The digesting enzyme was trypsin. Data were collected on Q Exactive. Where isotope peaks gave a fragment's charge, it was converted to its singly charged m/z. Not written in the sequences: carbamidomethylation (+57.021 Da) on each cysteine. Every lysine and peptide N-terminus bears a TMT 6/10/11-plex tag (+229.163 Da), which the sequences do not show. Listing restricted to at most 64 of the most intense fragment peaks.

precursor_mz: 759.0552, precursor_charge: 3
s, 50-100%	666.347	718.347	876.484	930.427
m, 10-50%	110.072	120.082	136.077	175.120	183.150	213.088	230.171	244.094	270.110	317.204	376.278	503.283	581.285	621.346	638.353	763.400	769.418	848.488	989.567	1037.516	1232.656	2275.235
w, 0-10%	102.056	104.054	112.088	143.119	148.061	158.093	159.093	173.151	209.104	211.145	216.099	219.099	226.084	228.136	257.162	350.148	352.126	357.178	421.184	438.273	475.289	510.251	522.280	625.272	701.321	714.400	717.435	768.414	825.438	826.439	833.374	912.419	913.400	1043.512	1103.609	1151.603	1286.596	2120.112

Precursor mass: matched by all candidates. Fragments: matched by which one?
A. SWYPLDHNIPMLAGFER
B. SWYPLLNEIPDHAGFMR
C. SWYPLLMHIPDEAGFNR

B: SWYPLLNEIPDHAGFMR. Matched b and y ion counts: 6 for A, 16 for B and 8 for C.

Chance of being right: 0.99
Matched peaks: 175.120 is y1 +R, 510.251 is y4 +GFM, 581.285 is y5 +A, 718.347 is y6 +H, 833.374 is y7 +D, 930.427 is y8 +P, 1043.512 is y9 +I, 1286.596 is y11 +NE, 317.204 is b1 +S, 503.283 is b2 +W, 666.347 is b3 +Y, 763.400 is b4 +P, 876.484 is b5 +L, 989.567 is b6 +L, 1103.609 is b7 +N, 1232.656 is b8 +E, 158.093 is y1-NH3, 701.321 is y6-NH3, 912.419 is y8-H2O, 913.400 is y8-NH3, 475.289 is a2, 638.353 is a3, 848.488 is a5, 183.150 is internal-PL-CO, 209.104 is internal-HA, 211.145 is internal-PL, 213.088 is internal-PD, 216.099 is internal-NE-CO, 226.084 is internal-NE-H2O, 228.136 is internal-LN, 244.094 is internal-NE, 350.148 is internal-WY, 357.178 is internal-LNE, 421.184 is internal-PDHA, 438.273 is internal-PLLN, 625.272 is internal-PDHAGF, 102.056 is imm(E), 104.054 is imm(M), 110.072 is imm(H), 112.088 is imm(R-NH3), 120.082 is imm(F), 136.077 is imm(Y), 159.093 is imm(W), 230.171 is cleaved tag